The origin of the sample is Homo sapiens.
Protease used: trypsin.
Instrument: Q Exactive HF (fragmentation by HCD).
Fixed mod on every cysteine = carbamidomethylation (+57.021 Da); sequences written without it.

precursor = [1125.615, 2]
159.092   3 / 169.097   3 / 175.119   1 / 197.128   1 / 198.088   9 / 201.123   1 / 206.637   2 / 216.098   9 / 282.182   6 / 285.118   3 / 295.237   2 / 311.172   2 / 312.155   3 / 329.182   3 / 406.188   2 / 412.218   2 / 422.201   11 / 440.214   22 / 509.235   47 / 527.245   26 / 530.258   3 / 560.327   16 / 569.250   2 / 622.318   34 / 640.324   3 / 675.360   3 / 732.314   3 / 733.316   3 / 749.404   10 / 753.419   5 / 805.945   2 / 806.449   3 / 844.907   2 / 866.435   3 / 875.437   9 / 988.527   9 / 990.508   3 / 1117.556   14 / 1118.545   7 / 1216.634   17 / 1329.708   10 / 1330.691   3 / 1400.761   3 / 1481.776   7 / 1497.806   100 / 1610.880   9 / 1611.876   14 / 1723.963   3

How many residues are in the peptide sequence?
It contains 20 residues.

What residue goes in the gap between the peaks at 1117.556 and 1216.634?
Difference 99.078, in line with valine (V) (residue mass 99.068).

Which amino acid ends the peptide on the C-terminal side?
Arginine, written R.

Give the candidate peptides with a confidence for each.
[Gln->pyro-Glu]-QLSQSLLPAIVELAEDAKWR (prob. 0.99)

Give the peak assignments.
159.092 (imm(W)), 169.097 (PA internal), 175.119 (y(1)), 197.128 (a(2)), 198.088 (SQ-H2O internal), 201.123 (LS internal), 216.098 (SQ internal), 282.182 (LPA internal), 311.172 (LSQ-H2O internal), 312.155 (b(3)), 329.182 (LSQ internal), 412.218 (a(4)), 422.201 (b(4)-H2O), 440.214 (b(4)), 509.235 (b(5)-H2O), 527.245 (b(5)), 560.327 (y(4)), 622.318 (b(6)-H2O), 640.324 (b(6)), 675.360 (y(5)), 749.404 (y(13)++), 753.419 (b(7)), 805.945 (y(14)++), 806.449 (y(14)++ isotope), 875.437 (y(7)), 988.527 (y(8)), 1117.556 (y(9)), 1216.634 (y(10)), 1329.708 (y(11)), 1400.761 (y(12)), 1497.806 (y(13)), 1610.880 (y(14)), 1611.876 (y(14) isotope), 1723.963 (y(15))